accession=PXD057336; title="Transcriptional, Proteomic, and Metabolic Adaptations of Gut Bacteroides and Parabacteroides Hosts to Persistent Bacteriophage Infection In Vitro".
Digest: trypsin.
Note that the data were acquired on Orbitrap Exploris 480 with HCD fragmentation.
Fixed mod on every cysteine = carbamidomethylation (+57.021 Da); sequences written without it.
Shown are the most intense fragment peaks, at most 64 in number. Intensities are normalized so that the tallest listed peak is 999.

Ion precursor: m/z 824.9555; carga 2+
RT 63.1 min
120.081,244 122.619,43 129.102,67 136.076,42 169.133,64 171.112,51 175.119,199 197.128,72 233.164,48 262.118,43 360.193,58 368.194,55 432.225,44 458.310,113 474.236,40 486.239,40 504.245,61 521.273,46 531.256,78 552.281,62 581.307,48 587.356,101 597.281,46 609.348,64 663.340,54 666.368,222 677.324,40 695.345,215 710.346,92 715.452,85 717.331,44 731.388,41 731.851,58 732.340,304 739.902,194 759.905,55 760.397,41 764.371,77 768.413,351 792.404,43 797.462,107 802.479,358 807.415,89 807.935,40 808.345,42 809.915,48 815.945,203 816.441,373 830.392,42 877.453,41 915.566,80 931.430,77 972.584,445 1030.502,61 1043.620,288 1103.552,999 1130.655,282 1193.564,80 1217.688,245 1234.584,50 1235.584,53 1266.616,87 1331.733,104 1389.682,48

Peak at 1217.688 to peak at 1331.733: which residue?
The difference is 114.045, which corresponds to asparagine (N), residue mass 114.043.

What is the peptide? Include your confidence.
IGFNSSAGISKEGLLR
Posterior probability: 99%

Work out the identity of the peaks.
| m/z | ion |
|---|---|
| 120.08 | immonium F |
| 171.11 | b2+ |
| 175.12 | y1+ |
| 262.12 | FN internal |
| 432.23 | b4+ |
| 458.31 | y4+ |
| 587.36 | y5+ |
| 609.35 | y12++ |
| 666.37 | y13++ |
| 677.32 | b7+ |
| 715.45 | y6+ |
| 731.39 | y14-NH3++ |
| 739.90 | y14++ |
| 759.91 | y15-NH3++ |
| 768.41 | y15++ |
| 802.48 | y7+ |
| 815.95 | precursor-H2O++ |
| 816.44 | precursor-NH3++ |
| 915.57 | y8+ |
| 972.58 | y9+ |
| 1043.62 | y10+ |
| 1130.66 | y11+ |
| 1217.69 | y12+ |
| 1331.73 | y13+ |

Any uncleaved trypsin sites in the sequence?
Yes; the enzyme missed 1, after K11.

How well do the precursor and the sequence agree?
The error is +1.2 ppm relative to the theoretical m/z of 824.9545.

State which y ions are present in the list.
y1, y4, y5, y6, y7, y8, y9, y10, y11, y12, y13, y14 and y15.

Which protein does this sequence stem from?
TonB-dependent receptor (DWX27_11340, A0AAQ0LMB8, Bacteroides intestinalis), residues 362 to 377; the same sequence is also encoded elsewhere (other genes: 4).